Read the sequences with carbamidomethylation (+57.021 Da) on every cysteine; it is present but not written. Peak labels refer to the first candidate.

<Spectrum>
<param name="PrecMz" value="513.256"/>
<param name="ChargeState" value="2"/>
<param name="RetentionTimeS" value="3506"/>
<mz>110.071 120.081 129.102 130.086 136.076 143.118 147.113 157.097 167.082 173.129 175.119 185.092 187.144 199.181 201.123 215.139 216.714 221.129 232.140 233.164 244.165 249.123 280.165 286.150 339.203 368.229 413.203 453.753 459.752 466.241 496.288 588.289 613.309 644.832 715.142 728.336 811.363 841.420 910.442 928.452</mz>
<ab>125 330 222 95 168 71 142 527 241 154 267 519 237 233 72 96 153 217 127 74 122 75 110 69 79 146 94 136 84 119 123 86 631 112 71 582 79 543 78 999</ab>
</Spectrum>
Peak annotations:
120.081,Imm-F
136.076,Imm-Y
157.097,a2
167.082,b2-H2O
173.129,int(SL-CO)
175.119,y1
185.092,b2
201.123,int(SL)
280.165,b3-H2O
286.150,y2-NH3
413.203,b4
466.241,y3
613.309,y4
728.336,y5
841.420,y6
910.442,y7-H2O
928.452,y7
Best candidate: PSLDFYQR (confidence 99%)
Mods: none | Elemental formula: C47H68N12O14 | Calculated mass: 1024.4978 Da | Share of listed intensity explained: 65% | From protein: Lactoylglutathione lyase (A0A0F7SH76) | Protein's organism: Phaffia rhodozyma | Measured neutral mass: 1024.497 Da

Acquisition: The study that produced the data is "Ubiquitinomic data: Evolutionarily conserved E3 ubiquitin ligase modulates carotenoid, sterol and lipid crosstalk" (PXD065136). The sample comes from Phaffia rhodozyma. Sample conditions: strain: CBS 6938; material: cells; time: 12 h culture; extract: K-ε-GG ubiquitin remnant peptide enrichment. Proteolysis was carried out with trypsin. Spectra were recorded on Q Exactive HF-X using HCD fragmentation.